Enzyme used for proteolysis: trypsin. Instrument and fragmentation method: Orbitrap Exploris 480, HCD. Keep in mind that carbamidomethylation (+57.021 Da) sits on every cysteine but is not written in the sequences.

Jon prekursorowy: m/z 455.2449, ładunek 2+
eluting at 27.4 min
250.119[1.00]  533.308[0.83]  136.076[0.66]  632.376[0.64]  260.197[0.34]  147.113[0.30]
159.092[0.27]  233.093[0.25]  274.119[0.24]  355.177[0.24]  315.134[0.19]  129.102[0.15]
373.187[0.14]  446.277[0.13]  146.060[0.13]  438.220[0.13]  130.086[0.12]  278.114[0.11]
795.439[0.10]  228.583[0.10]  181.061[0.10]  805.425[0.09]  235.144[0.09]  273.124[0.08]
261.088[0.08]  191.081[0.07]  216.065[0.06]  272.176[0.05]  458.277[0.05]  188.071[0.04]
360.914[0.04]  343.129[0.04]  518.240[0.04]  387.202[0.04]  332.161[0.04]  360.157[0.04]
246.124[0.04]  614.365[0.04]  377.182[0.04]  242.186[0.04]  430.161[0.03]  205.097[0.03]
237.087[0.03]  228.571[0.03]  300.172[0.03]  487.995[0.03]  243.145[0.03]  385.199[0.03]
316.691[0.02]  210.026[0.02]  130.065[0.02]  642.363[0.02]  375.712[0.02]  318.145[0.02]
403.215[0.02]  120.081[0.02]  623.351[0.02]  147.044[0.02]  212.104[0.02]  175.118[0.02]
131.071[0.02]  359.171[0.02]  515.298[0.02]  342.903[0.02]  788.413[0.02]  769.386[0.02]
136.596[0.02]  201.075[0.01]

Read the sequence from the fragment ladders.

From precursor m/z 455.2449 and charge 2+, the neutral mass comes to 908.475 Da.

y ladder, starting at 19.018 for water plus a proton, read from the C-terminus:
y1 147.113: +128.095 = K
y2 260.197: +113.084 = L/I
y3 446.277: +186.080 = W
y4 533.308: +87.031 = S
y5 632.376: +99.068 = V
y6 795.439: +163.063 = Y
From the final y ion to the full peptide (MH+): 114.04 = N

b ladder, starting at 1.007 for a proton, read from the N-terminus:
b2 278.114: +277.107 = perhaps N + Y (order unknown)
b3 377.182: +99.068 = V

The matching peptide is NYVSWIK; 908.476 Da is its calculated mass. The steps do not tell L from I, so the letters chosen there are not shown by the ladders.

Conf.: 99%
Interpreted peaks: 147.11 y1 | 260.20 y2 | 446.28 y3 | 533.31 y4 | 632.38 y5 | 316.69 y5^2+ | 795.44 y6 | 278.11 b2 | 377.18 b3 | 129.10 y1-H2O | 130.09 y1-NH3 | 242.19 y2-H2O | 515.30 y4-H2O | 614.37 y5-H2O | 261.09 b2-NH3 | 359.17 b3-H2O | 360.16 b3-NH3 | 250.12 a2 | 246.12 internal SW-CO | 272.18 internal WI-CO | 274.12 internal SW | 300.17 internal WI | 355.18 internal VSW-H2O | 373.19 internal VSW | 387.20 internal SWI | 136.08 Y immonium | 159.09 W immonium